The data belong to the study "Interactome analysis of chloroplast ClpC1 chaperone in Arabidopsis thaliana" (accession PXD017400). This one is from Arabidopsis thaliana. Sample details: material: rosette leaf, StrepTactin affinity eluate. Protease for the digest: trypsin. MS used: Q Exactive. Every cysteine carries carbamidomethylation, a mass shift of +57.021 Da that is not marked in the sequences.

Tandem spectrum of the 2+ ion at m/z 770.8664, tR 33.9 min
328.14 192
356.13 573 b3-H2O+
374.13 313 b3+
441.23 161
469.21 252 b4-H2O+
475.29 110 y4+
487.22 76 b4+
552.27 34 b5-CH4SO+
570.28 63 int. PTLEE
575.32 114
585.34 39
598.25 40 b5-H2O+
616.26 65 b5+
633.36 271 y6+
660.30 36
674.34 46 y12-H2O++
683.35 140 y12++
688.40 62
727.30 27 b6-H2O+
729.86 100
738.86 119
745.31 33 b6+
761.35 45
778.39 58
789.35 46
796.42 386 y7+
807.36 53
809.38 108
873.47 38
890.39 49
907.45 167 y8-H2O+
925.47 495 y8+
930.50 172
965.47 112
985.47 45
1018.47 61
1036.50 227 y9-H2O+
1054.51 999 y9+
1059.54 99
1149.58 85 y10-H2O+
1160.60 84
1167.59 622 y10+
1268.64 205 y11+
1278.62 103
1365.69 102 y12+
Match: (+27.99)-M(+15.99)PTLEEYGTNLTK [fairly confident]
PTMs: formylation on the N-terminus and oxidation on M1 | Molecular formula: C66H105N15O25S | Monoisotopic mass: 1539.7127 Da | Precursor mass error: +3.6 ppm | Share of listed intensity explained: 74% | Bond coverage: 8 of 12 | Measured neutral mass: 1539.718 Da | Order not fixed by the main ion series: G8-T9, N10-K13